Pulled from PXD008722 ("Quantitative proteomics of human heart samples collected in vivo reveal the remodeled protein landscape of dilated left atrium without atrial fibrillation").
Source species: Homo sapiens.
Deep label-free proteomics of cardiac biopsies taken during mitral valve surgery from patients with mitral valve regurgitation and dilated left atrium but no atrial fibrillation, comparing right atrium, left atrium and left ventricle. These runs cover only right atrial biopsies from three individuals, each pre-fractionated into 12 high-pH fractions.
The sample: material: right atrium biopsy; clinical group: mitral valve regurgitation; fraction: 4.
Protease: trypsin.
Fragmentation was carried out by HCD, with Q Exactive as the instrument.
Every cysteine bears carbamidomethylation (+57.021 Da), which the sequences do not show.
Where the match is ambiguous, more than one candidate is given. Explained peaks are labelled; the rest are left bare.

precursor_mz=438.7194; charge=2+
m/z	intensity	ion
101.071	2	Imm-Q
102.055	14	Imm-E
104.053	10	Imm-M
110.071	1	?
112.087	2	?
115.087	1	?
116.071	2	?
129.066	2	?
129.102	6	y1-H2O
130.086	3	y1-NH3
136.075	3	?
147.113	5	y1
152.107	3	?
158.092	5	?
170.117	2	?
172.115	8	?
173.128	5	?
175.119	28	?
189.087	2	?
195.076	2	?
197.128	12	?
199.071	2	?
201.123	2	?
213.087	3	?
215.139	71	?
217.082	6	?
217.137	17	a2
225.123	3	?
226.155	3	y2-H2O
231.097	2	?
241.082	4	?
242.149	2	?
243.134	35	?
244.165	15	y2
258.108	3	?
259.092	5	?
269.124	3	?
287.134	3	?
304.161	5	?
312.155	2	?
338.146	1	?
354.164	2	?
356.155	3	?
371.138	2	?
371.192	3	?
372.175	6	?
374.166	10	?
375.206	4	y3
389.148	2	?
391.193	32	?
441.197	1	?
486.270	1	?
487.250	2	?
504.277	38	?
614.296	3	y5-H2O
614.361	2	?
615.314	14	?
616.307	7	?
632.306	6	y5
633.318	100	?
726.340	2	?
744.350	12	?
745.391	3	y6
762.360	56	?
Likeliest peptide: MLQEMPK [90%]
Modifications: none
Elemental formula: C37H65N9O11S2
Monoisotopic mass: 875.4245 Da
Precursor mass error: -0.3 ppm
Cleavages seen: 5 of 6
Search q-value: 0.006
Source protein: Isoform 6 of Titin (TTN, Q8WZ42-6)
Taxon: Homo sapiens